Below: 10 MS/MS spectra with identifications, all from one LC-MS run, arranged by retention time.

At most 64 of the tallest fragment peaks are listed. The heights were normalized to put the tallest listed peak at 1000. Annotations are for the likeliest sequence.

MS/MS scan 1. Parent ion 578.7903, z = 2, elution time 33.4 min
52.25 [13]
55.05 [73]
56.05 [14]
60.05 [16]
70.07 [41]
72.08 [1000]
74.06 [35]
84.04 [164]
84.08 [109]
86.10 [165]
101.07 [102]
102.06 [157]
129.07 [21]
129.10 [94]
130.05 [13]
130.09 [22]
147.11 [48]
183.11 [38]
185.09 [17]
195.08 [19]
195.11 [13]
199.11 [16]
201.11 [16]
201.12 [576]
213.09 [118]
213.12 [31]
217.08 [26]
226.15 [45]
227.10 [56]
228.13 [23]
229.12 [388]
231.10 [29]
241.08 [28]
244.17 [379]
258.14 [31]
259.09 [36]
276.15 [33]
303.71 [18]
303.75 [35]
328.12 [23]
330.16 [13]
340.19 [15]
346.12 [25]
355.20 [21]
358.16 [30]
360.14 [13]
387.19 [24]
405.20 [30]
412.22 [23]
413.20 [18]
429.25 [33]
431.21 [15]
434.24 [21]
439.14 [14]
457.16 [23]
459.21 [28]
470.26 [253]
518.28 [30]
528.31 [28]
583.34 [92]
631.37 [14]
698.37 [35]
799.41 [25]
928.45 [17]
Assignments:
147.11 → y1
244.17 → y2
470.26 → y4
583.34 → y5
698.37 → y6
799.41 → y7
229.12 → b2
358.16 → b3
459.21 → b4
129.10 → y1-H2O
130.09 → y1-NH3
226.15 → y2-H2O
355.20 → y3-H2O
201.12 → a2
330.16 → a3
431.21 → a4
199.11 → internal-PE-CO
217.08 → internal-TD
227.10 → internal-PE
231.10 → internal-ET
241.08 → internal-EE-H2O
259.09 → internal-EE
328.12 → internal-ETD-H2O
340.19 → internal-LPE
346.12 → internal-ETD
360.14 → internal-EET
70.07 → immonium P
72.08 → immonium V
74.06 → immonium T
84.04 → immonium E-H2O
84.08 → immonium K-NH3
86.10 → immonium L/I
102.06 → immonium E
Hits:
#1 VEETDLPEPK - almost certain, 99%
Share of listed intensity explained: 81%
Order not fixed by the main ion series: V1-E2, P7-E8
Looks chimeric with: KTAQVQSEQTLLEEK (3+), giving y2 276.15, y3 405.20, b4 429.25, y4 518.28, b5 528.31

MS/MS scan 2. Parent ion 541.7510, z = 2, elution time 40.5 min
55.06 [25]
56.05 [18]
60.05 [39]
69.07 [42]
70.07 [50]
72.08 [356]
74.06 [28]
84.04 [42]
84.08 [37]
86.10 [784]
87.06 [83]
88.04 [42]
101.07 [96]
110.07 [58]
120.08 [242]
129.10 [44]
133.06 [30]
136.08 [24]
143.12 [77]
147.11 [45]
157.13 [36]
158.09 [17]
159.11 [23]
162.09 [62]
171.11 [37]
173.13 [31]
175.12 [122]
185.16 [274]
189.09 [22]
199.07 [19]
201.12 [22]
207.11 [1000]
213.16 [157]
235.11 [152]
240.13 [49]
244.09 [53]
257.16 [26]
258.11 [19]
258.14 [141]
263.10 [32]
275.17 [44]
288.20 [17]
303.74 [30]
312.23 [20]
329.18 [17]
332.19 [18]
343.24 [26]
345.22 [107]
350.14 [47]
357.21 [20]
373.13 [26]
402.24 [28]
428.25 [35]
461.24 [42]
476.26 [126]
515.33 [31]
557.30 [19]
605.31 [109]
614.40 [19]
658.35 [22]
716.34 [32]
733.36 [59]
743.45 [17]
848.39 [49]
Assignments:
175.12 → y1
288.20 → y2
345.22 → y3
476.26 → y4
605.31 → y5
733.36 → y6
848.39 → y7
235.11 → b2
350.14 → b3
158.09 → y1-NH3
716.34 → y6-NH3
60.05 → a1
207.11 → a2
143.12 → internal-GI-CO
171.11 → internal-GI
244.09 → internal-DQ
258.11 → internal-QE
263.10 → internal-FD
84.04 → immonium E-H2O
86.10 → immonium L/I
88.04 → immonium D
101.07 → immonium Q
120.08 → immonium F
Hits:
#1 SFDQEMGIR - almost certain, 99%
Share of listed intensity explained: 61%
Order not fixed by the main ion series: S1-F2
Looks chimeric with: VIVLTGPAGAGK (2+), giving y1 147.11, b2 213.16, y3 275.17, b3 312.23, y4 332.19, y7 557.30, y8 658.35

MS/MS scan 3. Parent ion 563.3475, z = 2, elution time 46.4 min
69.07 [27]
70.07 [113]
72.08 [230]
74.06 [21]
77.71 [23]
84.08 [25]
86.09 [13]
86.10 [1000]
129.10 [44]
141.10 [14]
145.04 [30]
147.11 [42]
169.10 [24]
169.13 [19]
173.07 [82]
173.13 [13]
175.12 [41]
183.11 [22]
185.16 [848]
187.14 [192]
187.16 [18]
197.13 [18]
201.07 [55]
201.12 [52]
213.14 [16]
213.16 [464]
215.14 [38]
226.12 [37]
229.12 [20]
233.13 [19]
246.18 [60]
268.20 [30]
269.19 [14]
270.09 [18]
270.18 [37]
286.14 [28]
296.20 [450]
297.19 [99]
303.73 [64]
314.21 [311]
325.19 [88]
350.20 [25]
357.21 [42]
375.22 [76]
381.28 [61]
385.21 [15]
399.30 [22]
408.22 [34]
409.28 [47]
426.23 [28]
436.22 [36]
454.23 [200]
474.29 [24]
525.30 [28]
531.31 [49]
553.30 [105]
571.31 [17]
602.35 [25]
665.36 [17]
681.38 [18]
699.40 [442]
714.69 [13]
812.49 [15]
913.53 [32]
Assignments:
147.11 → y1
246.18 → y2
375.22 → y3
474.29 → y4
531.31 → y5
602.35 → y6
699.40 → y7
350.20 → y7^2
812.49 → y8
913.53 → y9
213.16 → b2
314.21 → b3
129.10 → y1-H2O
357.21 → y3-H2O
296.20 → b3-H2O
409.28 → b4-H2O
185.16 → a2
141.10 → internal-PA-CO
169.10 → internal-PA
173.13 → internal-VT-CO
183.11 → internal-VT-H2O
187.14 → internal-TI-CO
197.13 → internal-TI-H2O
201.12 → internal-VT
215.14 → internal-TI
226.12 → internal-PAG
229.12 → internal-VE
286.14 → internal-GVE
325.19 → internal-PAGV
385.21 → internal-GVEV
454.23 → internal-PAGVE
553.30 → internal-PAGVEV
70.07 → immonium P
72.08 → immonium V
74.06 → immonium T
84.08 → immonium K-NH3
86.10 → immonium L/I
Hits:
#1 IVTIPAGVEVK - almost certain, 99%
Share of listed intensity explained: 86%
Order not fixed by the main ion series: I1-V2

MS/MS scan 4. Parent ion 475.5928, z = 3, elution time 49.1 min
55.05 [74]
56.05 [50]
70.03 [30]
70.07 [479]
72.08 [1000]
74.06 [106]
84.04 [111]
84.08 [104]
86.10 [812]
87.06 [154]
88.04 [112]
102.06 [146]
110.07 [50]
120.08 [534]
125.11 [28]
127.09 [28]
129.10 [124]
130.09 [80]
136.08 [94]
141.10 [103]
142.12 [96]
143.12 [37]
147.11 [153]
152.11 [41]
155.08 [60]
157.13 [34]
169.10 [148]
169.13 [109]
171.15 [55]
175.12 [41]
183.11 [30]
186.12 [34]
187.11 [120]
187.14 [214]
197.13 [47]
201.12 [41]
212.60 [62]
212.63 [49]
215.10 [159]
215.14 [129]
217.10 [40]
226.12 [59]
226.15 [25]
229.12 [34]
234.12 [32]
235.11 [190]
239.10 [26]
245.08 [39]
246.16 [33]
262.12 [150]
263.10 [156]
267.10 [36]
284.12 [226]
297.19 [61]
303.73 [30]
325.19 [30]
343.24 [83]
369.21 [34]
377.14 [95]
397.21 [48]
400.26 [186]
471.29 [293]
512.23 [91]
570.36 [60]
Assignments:
147.11 → y1
74.06 → y1^2
343.24 → y3
400.26 → y4
471.29 → y5
570.36 → y6
215.14 → b2
129.10 → y1-H2O
130.09 → y1-NH3
197.13 → b2-H2O
187.14 → a2
127.09 → internal-GP-CO
141.10 → internal-PA-CO
155.08 → internal-GP
169.10 → internal-PA
201.12 → internal-DL-CO
226.12 → internal-AGP
229.12 → internal-DL
245.08 → internal-DE
284.12 → internal-PAD
325.19 → internal-VAGP
397.21 → internal-PADL
512.23 → internal-PADLD
70.07 → immonium P
72.08 → immonium V
84.04 → immonium E-H2O
84.08 → immonium K-NH3
86.10 → immonium L/I
88.04 → immonium D
102.06 → immonium E
Hits:
#1 LTPADLDEVAGPVK - highly likely, 90%
Share of listed intensity explained: 65%
Order not fixed by the main ion series: L1-T2, P3-E8, P12-V13

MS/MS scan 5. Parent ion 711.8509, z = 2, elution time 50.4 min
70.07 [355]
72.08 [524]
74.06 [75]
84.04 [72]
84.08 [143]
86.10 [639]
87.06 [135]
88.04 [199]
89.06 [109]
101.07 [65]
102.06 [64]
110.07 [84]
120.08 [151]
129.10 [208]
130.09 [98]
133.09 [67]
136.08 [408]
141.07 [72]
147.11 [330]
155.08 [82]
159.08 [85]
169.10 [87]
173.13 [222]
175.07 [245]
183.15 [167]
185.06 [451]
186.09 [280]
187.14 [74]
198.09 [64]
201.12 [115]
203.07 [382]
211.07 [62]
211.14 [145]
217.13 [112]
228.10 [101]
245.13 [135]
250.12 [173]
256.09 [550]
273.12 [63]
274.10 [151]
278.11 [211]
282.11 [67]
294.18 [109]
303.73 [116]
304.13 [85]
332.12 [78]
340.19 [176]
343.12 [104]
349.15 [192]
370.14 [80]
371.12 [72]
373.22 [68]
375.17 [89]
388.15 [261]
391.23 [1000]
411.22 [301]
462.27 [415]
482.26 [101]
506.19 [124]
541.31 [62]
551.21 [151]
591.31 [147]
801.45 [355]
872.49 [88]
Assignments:
147.11 → y1
294.18 → y2
391.23 → y3
462.27 → y4
591.31 → y5
801.45 → y7
872.49 → y8
203.07 → b2
274.10 → b3
388.15 → b4
551.21 → b5
129.10 → y1-H2O
130.09 → y1-NH3
373.22 → y3-H2O
185.06 → b2-H2O
256.09 → b3-H2O
370.14 → b4-H2O
371.12 → b4-NH3
88.04 → a1
175.07 → a2
141.07 → internal-SA-H2O
159.08 → internal-SA
169.10 → internal-AP
183.15 → internal-PI-CO
186.09 → internal-AN
211.14 → internal-PI
217.13 → internal-PF-CO
245.13 → internal-PF
250.12 → internal-NY-CO
273.12 → internal-SAN
278.11 → internal-NY
340.19 → internal-PIE
349.15 → internal-ANY
411.22 → internal-APIE
70.07 → immonium P
84.04 → immonium E-H2O
84.08 → immonium K-NH3
86.10 → immonium L/I
87.06 → immonium N
102.06 → immonium E
120.08 → immonium F
136.08 → immonium Y
Hits:
#1 DSANYAPIEAPFK - almost certain, 99%
Share of listed intensity explained: 79%
Order not fixed by the main ion series: D1-S2, P7-I8

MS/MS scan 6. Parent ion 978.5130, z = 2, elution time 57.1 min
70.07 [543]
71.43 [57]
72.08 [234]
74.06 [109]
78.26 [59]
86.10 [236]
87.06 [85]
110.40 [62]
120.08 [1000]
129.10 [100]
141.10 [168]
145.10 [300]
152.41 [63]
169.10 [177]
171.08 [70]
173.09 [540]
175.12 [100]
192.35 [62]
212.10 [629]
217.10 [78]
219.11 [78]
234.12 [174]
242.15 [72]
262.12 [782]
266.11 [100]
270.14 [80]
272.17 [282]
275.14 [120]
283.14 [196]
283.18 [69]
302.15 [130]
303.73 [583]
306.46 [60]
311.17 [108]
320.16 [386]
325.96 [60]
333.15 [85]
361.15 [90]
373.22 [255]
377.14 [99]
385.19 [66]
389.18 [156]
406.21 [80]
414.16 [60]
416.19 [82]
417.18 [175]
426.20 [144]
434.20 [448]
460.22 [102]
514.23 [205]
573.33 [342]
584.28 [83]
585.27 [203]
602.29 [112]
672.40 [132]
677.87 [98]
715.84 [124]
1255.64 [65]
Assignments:
175.12 → y1
272.17 → y2
373.22 → y3
573.33 → y5
672.40 → y6
677.87 → y13^2
173.09 → b2
320.16 → b3
434.20 → b4
602.29 → b6
302.15 → b3-H2O
416.19 → b4-H2O
417.18 → b4-NH3
514.23 → b5-NH3
584.28 → b6-H2O
585.27 → b6-NH3
74.06 → a1
145.10 → a2
406.21 → a4
141.10 → internal-PA-CO
169.10 → internal-PA
212.10 → internal-NP
219.11 → internal-AF
234.12 → internal-FN-CO
262.12 → internal-FN
283.14 → internal-NPA
311.17 → internal-PNV
333.15 → internal-AFN
426.20 → internal-PNVD
70.07 → immonium P
72.08 → immonium V
86.10 → immonium L/I
87.06 → immonium N
120.08 → immonium F
Hits:
#1 TAFNPAPNVDSAVVSLTPR - almost certain, 99%
Share of listed intensity explained: 78%
Order not fixed by the main ion series: T1-A2, P5-A6, P7-V13, S15-L16

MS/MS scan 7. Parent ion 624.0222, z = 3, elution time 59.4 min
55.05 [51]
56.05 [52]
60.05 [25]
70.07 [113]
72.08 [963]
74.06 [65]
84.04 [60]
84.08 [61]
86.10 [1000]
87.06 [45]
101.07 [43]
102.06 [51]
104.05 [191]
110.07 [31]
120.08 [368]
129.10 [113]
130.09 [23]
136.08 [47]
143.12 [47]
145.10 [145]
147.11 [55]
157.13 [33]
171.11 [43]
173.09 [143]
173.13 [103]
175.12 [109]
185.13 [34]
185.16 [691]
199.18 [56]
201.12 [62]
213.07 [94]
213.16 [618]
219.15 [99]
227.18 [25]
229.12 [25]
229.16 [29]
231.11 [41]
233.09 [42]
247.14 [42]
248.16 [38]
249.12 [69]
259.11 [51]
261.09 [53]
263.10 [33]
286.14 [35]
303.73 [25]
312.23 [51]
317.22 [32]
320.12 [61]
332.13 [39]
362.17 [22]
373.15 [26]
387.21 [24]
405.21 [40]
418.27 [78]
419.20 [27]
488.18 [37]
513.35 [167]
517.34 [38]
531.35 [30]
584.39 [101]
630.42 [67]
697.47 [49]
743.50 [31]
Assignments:
175.12 → y1
513.35 → y4
584.39 → y5
697.47 → y6
213.16 → b2
312.23 → b3
185.16 → a2
143.12 → internal-GI-CO
157.13 → internal-AL-CO
171.11 → internal-GI
185.13 → internal-AL
201.12 → internal-ID-CO
219.15 → internal-VF-CO
229.12 → internal-ID
247.14 → internal-VF
263.10 → internal-FD
286.14 → internal-DGI
320.12 → internal-FDG
362.17 → internal-VFD
419.20 → internal-VFDG
70.07 → immonium P
72.08 → immonium V
84.04 → immonium E-H2O
84.08 → immonium K-NH3
86.10 → immonium L/I
87.06 → immonium N
102.06 → immonium E
120.08 → immonium F
Hits:
#1 VLVFDGIDENALAPLKR - highly likely, 90%
Share of listed intensity explained: 71%
Order not fixed by the main ion series: V1-L2, F4-A11, P14-K16

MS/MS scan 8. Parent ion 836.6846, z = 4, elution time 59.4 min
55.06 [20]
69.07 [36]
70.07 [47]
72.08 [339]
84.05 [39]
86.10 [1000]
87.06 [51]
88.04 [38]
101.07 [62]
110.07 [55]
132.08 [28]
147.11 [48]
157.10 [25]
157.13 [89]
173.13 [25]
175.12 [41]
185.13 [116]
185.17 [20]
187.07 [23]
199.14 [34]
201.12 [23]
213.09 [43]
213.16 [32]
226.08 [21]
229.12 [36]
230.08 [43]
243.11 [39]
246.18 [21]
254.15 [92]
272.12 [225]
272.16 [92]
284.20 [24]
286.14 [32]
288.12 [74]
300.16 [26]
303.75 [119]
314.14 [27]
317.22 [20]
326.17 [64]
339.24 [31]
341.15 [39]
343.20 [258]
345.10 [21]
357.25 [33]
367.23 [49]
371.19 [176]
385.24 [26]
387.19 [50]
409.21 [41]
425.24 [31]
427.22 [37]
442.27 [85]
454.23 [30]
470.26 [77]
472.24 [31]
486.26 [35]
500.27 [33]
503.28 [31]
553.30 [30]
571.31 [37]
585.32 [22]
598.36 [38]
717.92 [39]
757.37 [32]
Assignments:
175.12 → y1
343.20 → y3
442.27 → y4
598.36 → y6
157.10 → b2
272.12 → b3
371.19 → b4
470.26 → b5
571.31 → b6
757.37 → b8
553.30 → b6-H2O
157.13 → internal-LA-CO
173.13 → internal-VT-CO
185.13 → internal-LA
185.17 → internal-VL-CO
187.07 → internal-GE
199.14 → internal-VV
201.12 → internal-VT
213.16 → internal-VL
229.12 → internal-EV
230.08 → internal-DN
243.11 → internal-NQ
284.20 → internal-VLA
286.14 → internal-GEV
288.12 → internal-TGE
300.16 → internal-AID
314.14 → internal-NQA
345.10 → internal-DND
367.23 → internal-VVPA
387.19 → internal-VTGE
70.07 → immonium P
72.08 → immonium V
84.05 → immonium E-H2O
86.10 → immonium L/I
87.06 → immonium N
88.04 → immonium D
101.07 → immonium Q
110.07 → immonium H
Hits:
#1 VGDVVTGEVLAIDNDNQAVIGLHTGEEGVVPAR - highly likely, 90%
Share of listed intensity explained: 76%
Order not fixed by the main ion series: V1-G2, G7-E8, V9-E27, G28-V29, P31-A32

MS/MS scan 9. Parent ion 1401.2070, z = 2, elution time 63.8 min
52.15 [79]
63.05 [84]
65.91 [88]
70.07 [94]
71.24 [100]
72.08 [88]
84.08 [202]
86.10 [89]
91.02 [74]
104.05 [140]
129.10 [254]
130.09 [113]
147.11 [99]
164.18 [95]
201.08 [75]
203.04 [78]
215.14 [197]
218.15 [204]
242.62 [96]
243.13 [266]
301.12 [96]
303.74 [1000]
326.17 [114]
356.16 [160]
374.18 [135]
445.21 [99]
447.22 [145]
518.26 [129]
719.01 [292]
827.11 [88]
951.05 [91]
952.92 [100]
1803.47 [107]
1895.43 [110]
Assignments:
147.11 → y1
218.15 → y2
447.22 → y4
518.26 → y5
243.13 → b2
374.18 → b3
445.21 → b4
129.10 → y1-H2O
130.09 → y1-NH3
356.16 → b3-H2O
215.14 → a2
301.12 → internal-ADN
326.17 → internal-PID
70.07 → immonium P
72.08 → immonium V
84.08 → immonium K-NH3
86.10 → immonium L/I
104.05 → immonium M
Hits:
#1 ELMAEAGDKLVLPIDAVAADNFANDAK - highly likely, 90%
Share of listed intensity explained: 51%
Order not fixed by the main ion series: E1-L2, E5-F22, N24-D25

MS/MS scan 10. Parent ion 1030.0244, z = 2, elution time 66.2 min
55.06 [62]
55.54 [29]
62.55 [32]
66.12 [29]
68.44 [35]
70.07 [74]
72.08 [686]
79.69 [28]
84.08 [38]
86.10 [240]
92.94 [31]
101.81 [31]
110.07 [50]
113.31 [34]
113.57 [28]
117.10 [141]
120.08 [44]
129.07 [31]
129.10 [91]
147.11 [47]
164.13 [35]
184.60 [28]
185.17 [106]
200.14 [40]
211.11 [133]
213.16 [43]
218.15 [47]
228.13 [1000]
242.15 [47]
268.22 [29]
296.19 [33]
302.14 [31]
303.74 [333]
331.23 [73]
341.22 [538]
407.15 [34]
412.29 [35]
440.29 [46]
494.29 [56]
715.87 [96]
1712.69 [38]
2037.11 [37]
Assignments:
147.11 → y1
218.15 → y2
331.23 → y3
494.29 → y4
228.13 → b2
341.22 → b3
440.29 → b4
129.10 → y1-H2O
211.11 → b2-NH3
200.14 → a2
412.29 → a4
185.17 → internal-LV-CO
213.16 → internal-LV
242.15 → internal-QL
72.08 → immonium V
84.08 → immonium K-NH3
86.10 → immonium L/I
120.08 → immonium F
Hits:
#1 VQLVGDDFFVTNTEYLAK - highly likely, 90%
Share of listed intensity explained: 71%
Order not fixed by the main ion series: V1-Q2, G5-E14

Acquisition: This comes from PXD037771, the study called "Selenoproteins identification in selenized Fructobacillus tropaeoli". The analysed material came from Fructobacillus tropaeoli. The sample: strain: CRL 2034; material: cell-free extract; medium: MRSf; time: 24 h growth; extract: size-exclusion chromatography selenium peak fraction, trypsin digest. The digestion used trypsin. Precursors were fragmented using HCD; instrument: Q Exactive HF.